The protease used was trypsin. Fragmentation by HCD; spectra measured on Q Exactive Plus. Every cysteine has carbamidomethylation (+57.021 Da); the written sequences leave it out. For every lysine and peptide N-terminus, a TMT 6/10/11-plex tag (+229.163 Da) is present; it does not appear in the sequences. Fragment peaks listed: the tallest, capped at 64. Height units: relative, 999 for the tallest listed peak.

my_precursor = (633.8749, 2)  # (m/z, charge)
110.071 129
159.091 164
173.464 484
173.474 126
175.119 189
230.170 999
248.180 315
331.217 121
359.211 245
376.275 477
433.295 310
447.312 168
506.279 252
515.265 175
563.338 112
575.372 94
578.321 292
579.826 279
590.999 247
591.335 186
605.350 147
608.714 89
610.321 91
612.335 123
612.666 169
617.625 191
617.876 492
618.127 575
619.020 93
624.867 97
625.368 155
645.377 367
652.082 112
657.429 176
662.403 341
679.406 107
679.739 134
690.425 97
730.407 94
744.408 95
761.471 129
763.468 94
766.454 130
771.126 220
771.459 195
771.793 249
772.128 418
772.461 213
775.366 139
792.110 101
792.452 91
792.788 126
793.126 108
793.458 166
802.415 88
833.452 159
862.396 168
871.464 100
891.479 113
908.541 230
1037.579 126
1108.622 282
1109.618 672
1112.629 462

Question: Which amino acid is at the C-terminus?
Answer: Lysine, i.e. K.

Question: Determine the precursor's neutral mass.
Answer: The value is 1265.735 Da, the product of (m/z − 1.00728) and 2.

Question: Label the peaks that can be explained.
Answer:
tag ion	230.170
y1	376.275
y4-NH3	645.377
y4	662.403
b2	506.279
b1	359.211
y6	908.541
y2	447.312
parent-NH3²⁺	625.368
b3	605.350
y5	761.471
a1	331.217
b6	891.479
parent-H2O²⁺	624.867
y3	575.372

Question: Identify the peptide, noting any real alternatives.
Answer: EFVSQAK [secure, 99%]

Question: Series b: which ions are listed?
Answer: b1, b2, b3 and b6.